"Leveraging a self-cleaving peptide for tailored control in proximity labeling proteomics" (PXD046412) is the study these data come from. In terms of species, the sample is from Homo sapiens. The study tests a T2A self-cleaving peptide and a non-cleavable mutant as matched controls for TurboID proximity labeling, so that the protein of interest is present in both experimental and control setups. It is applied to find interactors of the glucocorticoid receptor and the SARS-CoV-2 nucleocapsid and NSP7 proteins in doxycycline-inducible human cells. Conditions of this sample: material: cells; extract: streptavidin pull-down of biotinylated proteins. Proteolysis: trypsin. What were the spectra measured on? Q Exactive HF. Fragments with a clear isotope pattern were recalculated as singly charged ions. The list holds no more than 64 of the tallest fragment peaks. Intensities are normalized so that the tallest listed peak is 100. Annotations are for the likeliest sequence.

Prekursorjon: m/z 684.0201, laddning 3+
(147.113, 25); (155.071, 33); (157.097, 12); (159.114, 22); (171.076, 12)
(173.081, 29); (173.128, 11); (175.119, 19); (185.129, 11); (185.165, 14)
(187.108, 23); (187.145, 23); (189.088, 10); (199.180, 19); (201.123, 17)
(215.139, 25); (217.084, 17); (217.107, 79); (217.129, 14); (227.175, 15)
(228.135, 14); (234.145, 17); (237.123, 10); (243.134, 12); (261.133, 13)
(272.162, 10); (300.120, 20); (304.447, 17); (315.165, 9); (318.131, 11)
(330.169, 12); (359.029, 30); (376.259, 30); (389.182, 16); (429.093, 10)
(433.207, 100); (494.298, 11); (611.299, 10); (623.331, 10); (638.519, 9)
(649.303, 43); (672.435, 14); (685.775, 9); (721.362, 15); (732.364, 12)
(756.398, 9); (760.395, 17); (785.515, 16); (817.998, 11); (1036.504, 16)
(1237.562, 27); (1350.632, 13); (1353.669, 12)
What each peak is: 147.113 -> y_1 +K; 234.145 -> y_2 +S; 494.298 -> y_4 +FL; 623.331 -> y_5 +E; 760.395 -> y_6 +H; 1036.504 -> y_8 +FE; 1237.562 -> y_10 +NS; 157.097 -> b_2 +VG
Peptide matches: {"VGLTSEILNSFEHEFLSK": 0.90}
Modifications: none | Theoretical neutral mass: 2049.0419 Da | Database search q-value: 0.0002 | Protein: DNA polymerase alpha subunit B (POLA2, Q14181) | Residues: 55-72 | Taxon: Homo sapiens | Neutral mass: 2049.038 Da